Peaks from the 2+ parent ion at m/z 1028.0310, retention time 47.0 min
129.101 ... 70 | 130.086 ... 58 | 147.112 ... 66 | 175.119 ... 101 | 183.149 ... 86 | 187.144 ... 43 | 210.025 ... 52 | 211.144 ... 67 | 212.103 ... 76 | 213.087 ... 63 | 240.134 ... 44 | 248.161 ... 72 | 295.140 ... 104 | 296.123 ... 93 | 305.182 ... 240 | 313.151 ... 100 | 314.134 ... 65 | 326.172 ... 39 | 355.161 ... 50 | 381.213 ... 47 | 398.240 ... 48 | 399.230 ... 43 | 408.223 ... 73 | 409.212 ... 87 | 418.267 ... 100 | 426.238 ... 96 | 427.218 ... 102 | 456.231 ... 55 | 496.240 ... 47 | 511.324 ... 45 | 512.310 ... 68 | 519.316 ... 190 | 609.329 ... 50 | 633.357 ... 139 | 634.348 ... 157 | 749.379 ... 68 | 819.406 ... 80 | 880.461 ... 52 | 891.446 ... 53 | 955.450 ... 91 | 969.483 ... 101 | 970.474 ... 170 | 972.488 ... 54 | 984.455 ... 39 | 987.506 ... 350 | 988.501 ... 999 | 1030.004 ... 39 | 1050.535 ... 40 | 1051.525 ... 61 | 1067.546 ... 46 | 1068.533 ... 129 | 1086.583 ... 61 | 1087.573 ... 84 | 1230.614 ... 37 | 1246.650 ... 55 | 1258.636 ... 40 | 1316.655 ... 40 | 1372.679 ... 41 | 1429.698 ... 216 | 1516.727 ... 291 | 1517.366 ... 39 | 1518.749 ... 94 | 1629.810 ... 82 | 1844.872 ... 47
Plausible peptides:
1. LPNTLSGGGGNVPAADN[+0.9840]TLGTK, 95%
Modifications: deamidation on N17; Protein match: IPTL-CTERM protein sorting domain-containing protein (MELA_00855, A0A564ZIL9); Protein positions: 150-171; Taxon: Candidatus Methylomirabilis; Order not shown by the fragments: L1-P2, N3-T4, G10-N11
Peaks accounted for:
129.101 ... 70 n/a | 130.086 ... 58 y1-NH3 | 147.112 ... 66 y1 | 175.119 ... 101 n/a | 183.149 ... 86 a2 | 187.144 ... 43 n/a | 210.025 ... 52 n/a | 211.144 ... 67 b2 | 212.103 ... 76 internal-PN | 213.087 ... 63 n/a | 240.134 ... 44 internal-PAA | 248.161 ... 72 y2 | 295.140 ... 104 internal-PNT-H2O | 296.123 ... 93 n/a | 305.182 ... 240 y3 | 313.151 ... 100 internal-PNT | 314.134 ... 65 n/a | 326.172 ... 39 n/a | 355.161 ... 50 internal-PAAD | 381.213 ... 47 n/a | 398.240 ... 48 a4 | 399.230 ... 43 n/a | 408.223 ... 73 b4-H2O | 409.212 ... 87 b4-NH3 | 418.267 ... 100 y4 | 426.238 ... 96 b4 | 427.218 ... 102 n/a | 456.231 ... 55 n/a | 496.240 ... 47 n/a | 511.324 ... 45 n/a | 512.310 ... 68 n/a | 519.316 ... 190 y5 | 609.329 ... 50 b6-NH3 | 633.357 ... 139 n/a | 634.348 ... 157 y6 | 749.379 ... 68 y7 | 819.406 ... 80 n/a | 880.461 ... 52 n/a | 891.446 ... 53 y9 | 955.450 ... 91 n/a | 969.483 ... 101 n/a | 970.474 ... 170 y10-H2O | 972.488 ... 54 n/a | 984.455 ... 39 n/a | 987.506 ... 350 n/a | 988.501 ... 999 y10 | 1030.004 ... 39 n/a | 1050.535 ... 40 b12-NH3 | 1051.525 ... 61 n/a | 1067.546 ... 46 b12 | 1068.533 ... 129 n/a | 1086.583 ... 61 n/a | 1087.573 ... 84 y11 | 1230.614 ... 37 n/a | 1246.650 ... 55 n/a | 1258.636 ... 40 y13 | 1316.655 ... 40 n/a | 1372.679 ... 41 y15 | 1429.698 ... 216 y16 | 1516.727 ... 291 y17 | 1517.366 ... 39 n/a | 1518.749 ... 94 b17-H2O | 1629.810 ... 82 y18 | 1844.872 ... 47 y20

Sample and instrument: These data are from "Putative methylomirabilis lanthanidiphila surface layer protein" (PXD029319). Species: Candidatus Methylomirabilis lanthanidiphila. Conditions of this sample: material: enriched S-layer patches from bioreactor enrichment culture; medium: nitrite mineral medium with methane; extract: S-layer enrichment (SDS boiling, ultracentrifugation). Protease for the digest: trypsin. Analysis was carried out on Q Exactive.